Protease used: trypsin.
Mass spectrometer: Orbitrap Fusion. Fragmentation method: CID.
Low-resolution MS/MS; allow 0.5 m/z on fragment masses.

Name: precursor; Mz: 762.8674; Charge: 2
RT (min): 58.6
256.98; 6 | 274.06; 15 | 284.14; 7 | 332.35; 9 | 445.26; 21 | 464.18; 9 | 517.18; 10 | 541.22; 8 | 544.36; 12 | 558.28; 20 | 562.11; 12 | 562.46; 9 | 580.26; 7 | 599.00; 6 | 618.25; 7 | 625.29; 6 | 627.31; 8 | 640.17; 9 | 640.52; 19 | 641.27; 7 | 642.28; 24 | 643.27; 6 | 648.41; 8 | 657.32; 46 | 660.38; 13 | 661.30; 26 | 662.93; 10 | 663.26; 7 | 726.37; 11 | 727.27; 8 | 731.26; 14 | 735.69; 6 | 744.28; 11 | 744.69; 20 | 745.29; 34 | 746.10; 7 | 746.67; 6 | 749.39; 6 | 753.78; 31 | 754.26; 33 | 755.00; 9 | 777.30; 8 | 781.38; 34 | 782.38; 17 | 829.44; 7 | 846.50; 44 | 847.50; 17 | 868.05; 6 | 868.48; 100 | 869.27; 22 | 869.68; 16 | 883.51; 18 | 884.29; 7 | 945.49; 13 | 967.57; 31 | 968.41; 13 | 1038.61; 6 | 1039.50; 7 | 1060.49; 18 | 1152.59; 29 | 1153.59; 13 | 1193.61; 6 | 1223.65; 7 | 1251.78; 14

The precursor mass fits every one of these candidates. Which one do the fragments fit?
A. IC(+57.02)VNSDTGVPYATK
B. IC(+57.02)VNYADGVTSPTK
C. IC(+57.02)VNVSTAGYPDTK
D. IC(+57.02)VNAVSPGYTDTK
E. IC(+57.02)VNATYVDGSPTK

Answer D: IC(+57.02)VNAVSPGYTDTK. Matched b and y ions per candidate: 6 for A, 4 for B, 4 for C, 12 for D and 6 for E.

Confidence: near certain, 99%
Annotation: y4 at 464.18 | y5 at 627.31 | y7 at 781.38 | y8 at 868.48 | y9 at 967.57 | y10 at 1038.61 | y11 at 1152.59 | y12 at 1251.78 | b2 at 274.06 | b5 at 558.28 | b6 at 657.32 | b7 at 744.28 | b5-NH3 at 541.22 | b6-NH3 at 640.52 | b7-H2O at 726.37 | p-H2O 2+ at 754.26 | y7 isotope at 782.38 | y9 isotope at 968.41 | y11 isotope at 1153.59